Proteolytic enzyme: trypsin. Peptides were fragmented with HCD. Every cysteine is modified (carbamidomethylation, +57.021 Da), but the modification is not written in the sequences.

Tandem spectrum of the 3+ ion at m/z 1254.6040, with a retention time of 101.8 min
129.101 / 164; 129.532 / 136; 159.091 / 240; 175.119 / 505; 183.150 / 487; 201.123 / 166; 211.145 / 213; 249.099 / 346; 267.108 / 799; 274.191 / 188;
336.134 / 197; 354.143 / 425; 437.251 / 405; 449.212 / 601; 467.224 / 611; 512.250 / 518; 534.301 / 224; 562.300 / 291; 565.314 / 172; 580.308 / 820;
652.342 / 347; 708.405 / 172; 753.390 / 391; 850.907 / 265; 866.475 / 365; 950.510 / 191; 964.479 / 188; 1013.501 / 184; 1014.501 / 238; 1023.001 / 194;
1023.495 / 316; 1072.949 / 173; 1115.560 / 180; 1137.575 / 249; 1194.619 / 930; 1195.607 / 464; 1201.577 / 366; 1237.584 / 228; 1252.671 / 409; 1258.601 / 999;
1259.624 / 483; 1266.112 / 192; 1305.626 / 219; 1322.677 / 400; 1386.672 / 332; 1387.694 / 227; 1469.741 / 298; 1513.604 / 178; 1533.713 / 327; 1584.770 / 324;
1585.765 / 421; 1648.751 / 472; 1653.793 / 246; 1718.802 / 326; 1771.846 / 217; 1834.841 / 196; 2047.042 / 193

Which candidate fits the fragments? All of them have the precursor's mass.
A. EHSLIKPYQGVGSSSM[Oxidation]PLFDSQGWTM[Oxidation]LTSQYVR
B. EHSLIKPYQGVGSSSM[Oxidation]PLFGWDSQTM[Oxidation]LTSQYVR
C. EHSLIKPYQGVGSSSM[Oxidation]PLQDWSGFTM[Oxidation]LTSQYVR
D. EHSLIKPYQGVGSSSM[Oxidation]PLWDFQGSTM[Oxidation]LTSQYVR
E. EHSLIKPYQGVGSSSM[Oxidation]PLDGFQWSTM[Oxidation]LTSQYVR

The answer is D. Matches among the b and y ions: 17 for A, 17 for B, 17 for C, 22 for D and 19 for E.

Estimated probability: 99%
Assignments:
* 175.119 = y1 +R
* 274.191 = y2 +V
* 437.251 = y3 +Y
* 565.314 = y4 +Q
* 652.342 = y5 +S
* 753.390 = y6 +T
* 866.475 = y7 +L
* 1013.501 = y8 +M[Oxidation]
* 1201.577 = y10 +ST
* 1258.601 = y11 +G
* 1386.672 = y12 +Q
* 1533.713 = y13 +F
* 1648.751 = y14 +D
* 1834.841 = y15 +W
* 1023.001 = y17^2 +PL
* 267.108 = b2 +EH
* 354.143 = b3 +S
* 467.224 = b4 +L
* 580.308 = b5 +I
* 708.405 = b6 +K
* 1252.671 = b11
* 964.479 = b18^2
* 1194.619 = y11-CH4SO
* 1322.677 = y12-CH4SO
* 1469.741 = y13-CH4SO
* 1584.770 = y14-CH4SO
* 249.099 = b2-H2O
* 336.134 = b3-H2O
* 449.212 = b4-H2O
* 562.300 = b5-H2O
* 950.510 = b8-H2O
* 850.907 = b16-NH3^2
* 183.150 = int PL-CO
* 201.123 = int SL
* 211.145 = int PL
* 512.250 = int PLWD
* 159.091 = Imm-W
* 1023.495 = y17^2 M+1
* 1585.765 = y14-CH4SO M+1